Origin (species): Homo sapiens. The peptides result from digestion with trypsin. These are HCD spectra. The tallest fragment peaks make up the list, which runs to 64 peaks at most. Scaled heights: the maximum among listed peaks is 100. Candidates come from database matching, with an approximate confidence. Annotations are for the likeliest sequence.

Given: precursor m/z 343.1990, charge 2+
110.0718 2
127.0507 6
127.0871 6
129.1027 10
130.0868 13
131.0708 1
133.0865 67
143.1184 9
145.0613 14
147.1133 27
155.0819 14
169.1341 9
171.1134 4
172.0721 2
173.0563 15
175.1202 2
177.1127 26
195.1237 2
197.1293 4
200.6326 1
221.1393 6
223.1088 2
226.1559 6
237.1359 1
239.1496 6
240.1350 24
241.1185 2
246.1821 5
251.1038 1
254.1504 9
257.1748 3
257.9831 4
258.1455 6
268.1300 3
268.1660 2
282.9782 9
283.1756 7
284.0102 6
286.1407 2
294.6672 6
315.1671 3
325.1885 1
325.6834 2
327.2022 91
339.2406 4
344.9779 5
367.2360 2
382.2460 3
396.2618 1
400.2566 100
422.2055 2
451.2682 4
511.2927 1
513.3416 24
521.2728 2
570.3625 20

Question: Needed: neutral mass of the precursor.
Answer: Using (m/z − 1.00728) × 2, the mass is 684.383 Da.

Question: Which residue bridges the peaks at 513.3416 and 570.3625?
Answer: The spacing of 57.0209 matches glycine (G), whose residue mass is 57.0215.

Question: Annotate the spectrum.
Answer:
- 147.11: y1
- 246.18: y2
- 400.26: y4
- 200.63: y4^2
- 513.34: y5
- 257.17: y5^2
- 570.36: y6
- 173.06: b2
- 286.14: b3
- 129.10: y1-H2O
- 130.09: y1-NH3
- 382.25: y4-H2O
- 268.13: b3-H2O
- 422.21: b5-H2O
- 521.27: b6-H2O
- 145.06: a2
- 258.15: a3
- 254.15: int GPV
- 268.17: int LGP
- 325.19: int GLGP
- 367.24: int LGPV

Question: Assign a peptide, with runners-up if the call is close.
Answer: N(deam)GLGPVK 98%

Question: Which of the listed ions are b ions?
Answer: b2 and b3.

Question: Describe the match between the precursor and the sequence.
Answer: With a calculated m/z of 343.1976, the error comes to +4.1 ppm.

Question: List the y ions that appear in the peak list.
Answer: y1, y2, y4, y5 and y6.